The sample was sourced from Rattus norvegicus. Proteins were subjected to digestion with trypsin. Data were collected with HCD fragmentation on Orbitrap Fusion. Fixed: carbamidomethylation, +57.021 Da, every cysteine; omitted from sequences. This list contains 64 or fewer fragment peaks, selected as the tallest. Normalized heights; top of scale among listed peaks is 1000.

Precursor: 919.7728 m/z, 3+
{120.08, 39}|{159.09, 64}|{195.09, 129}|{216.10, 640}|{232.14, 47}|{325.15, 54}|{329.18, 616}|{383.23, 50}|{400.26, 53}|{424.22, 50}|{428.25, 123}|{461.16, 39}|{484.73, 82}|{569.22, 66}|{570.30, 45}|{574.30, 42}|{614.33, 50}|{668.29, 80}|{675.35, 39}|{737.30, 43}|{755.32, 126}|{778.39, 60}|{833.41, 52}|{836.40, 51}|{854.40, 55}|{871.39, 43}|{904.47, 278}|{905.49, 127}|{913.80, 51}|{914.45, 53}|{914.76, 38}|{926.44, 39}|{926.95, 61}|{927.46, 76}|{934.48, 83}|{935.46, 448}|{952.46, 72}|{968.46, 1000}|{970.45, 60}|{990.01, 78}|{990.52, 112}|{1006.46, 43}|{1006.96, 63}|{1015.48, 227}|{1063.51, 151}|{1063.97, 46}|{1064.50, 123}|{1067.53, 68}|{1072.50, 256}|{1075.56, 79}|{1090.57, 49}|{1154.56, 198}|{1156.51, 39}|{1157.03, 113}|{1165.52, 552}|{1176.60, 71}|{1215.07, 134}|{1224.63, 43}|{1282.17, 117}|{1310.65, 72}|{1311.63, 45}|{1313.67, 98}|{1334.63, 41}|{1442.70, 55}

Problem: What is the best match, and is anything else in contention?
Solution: TNLVWNCPTTQEHIETSATGWVGR
Estimated probability: 0.99

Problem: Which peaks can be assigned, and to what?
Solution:
232.14: y2
574.30: y5
675.35: y6
833.41: y8
934.48: y9
1063.51: y10
1176.60: y11
1313.67: y12
1442.70: y13
836.40: y15++
935.46: y17++
1015.48: y18++
1072.50: y19++
1165.52: y20++
1215.07: y21++
216.10: b2
329.18: b3
428.25: b4
614.33: b5
1006.46: b17++
926.44: y17-H2O++
926.95: y17-NH3++
1006.96: y18-NH3++
1063.97: y19-NH3++
1156.51: y20-H2O++
1157.03: y20-NH3++
871.39: b7-NH3
400.26: a4
159.09: W immonium
927.46: y17-NH3++ isotope

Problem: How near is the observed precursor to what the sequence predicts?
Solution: The calculated value is m/z 919.7732, and the resulting error is -0.4 ppm.

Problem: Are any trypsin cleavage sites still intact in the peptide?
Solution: Missed cleavages: none.

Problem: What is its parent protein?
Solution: Dipeptidyl peptidase 4 (Dpp4, A0ABK0LYN6), residues 331 to 354.

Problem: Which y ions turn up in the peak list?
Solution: y2, y5, y6, y8, y9, y10, y11, y12, y13, y15, y17, y18, y19, y20 and y21.